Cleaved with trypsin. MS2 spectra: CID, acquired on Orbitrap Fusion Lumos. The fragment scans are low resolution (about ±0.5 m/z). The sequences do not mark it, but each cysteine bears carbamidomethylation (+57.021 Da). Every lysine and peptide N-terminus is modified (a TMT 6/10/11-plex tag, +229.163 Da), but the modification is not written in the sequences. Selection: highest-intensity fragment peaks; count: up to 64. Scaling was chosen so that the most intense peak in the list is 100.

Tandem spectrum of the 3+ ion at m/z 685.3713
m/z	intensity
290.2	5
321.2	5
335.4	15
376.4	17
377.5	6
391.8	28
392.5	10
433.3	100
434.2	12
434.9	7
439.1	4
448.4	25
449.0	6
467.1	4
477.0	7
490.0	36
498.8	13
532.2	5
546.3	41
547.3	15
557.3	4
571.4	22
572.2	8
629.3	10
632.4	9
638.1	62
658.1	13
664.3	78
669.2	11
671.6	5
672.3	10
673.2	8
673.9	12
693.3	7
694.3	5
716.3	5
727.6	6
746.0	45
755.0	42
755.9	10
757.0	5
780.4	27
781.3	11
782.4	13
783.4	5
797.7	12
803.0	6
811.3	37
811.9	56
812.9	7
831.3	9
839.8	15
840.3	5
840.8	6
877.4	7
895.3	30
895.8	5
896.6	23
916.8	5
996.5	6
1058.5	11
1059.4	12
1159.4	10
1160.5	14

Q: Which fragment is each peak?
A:
b4^2+: 335.4
y1: 376.4
y1 isotope: 377.5
b5^2+: 391.8
y2: 433.3
y2 isotope: 434.2
b6^2+ or y6^2+: 448.4
b7-18^2+: 490.0
b7^2+: 498.8
b3: 532.2
y3: 546.3
y3 isotope: 547.3
b8-18^2+ or y8-18^2+: 571.4
b9-17^2+ or b9-18^2+: 629.3
b9^2+: 638.1
b4: 669.2
b10-18^2+: 672.3
b11-18^2+: 746.0
b11^2+: 755.0
y5: 780.4
y5 isotope: 781.3
b5: 782.4
b5 isotope: 783.4
b12^2+: 811.3
b13^2+: 839.8
b7: 996.5
y7: 1058.5
y8 or b8: 1159.4

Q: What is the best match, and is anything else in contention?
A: TNSHLLTYDSM[Oxidation]LGK - 0.99

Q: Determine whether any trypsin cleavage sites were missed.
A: None.

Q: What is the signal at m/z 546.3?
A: m/z 546.3 is y3: the last 3 residues (LGK), charge 1+.

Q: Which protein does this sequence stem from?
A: Glyceraldehyde-3-phosphate dehydrogenase (gap2, B1X4I9), residues 43 to 56.

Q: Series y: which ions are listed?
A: y1, y2, y3, y5 and y7.